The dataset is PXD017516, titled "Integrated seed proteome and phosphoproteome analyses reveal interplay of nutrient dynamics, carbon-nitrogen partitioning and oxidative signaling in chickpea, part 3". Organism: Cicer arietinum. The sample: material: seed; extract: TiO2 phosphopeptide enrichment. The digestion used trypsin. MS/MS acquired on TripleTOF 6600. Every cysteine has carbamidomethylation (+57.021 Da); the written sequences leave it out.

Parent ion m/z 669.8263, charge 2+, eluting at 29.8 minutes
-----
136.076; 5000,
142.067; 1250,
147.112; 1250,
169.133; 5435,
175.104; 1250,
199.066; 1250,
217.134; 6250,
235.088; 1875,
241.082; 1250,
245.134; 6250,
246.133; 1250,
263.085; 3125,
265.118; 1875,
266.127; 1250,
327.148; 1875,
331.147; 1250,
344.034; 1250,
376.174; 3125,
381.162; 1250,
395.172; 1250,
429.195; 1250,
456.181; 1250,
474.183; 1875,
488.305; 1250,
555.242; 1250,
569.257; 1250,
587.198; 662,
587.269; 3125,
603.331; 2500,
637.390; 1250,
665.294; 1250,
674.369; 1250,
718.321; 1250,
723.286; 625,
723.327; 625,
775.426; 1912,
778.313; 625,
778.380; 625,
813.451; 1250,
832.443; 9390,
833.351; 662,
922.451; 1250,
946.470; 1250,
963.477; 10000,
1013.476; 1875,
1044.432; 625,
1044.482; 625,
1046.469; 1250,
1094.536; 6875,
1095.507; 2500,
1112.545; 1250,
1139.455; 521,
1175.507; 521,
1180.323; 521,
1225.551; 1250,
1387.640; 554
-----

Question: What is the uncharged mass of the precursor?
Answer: Take the m/z, subtract 1.00728, multiply what remains by 2, and you get 1337.638 Da.

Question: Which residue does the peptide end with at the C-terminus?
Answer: That is lysine (K).

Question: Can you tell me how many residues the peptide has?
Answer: 12 residues in total.

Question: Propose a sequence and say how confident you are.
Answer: LMMMGTADEIVK, 99%

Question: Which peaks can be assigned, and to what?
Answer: 147.112 = y1+, 217.134 = a2+, 245.134 = b2+, 376.174 = b3+, 429.195 = ADEI internal, 488.305 = y4+, 603.331 = y5+, 665.294 = b6+, 674.369 = y6+, 718.321 = b7-H2O+, 775.426 = y7+, 832.443 = y8+, 833.351 = b8-H2O+, 946.470 = y9-NH3+, 963.477 = y9+, 1094.536 = y10+, 1225.551 = y11+

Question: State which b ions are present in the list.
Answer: b2, b3 and b6.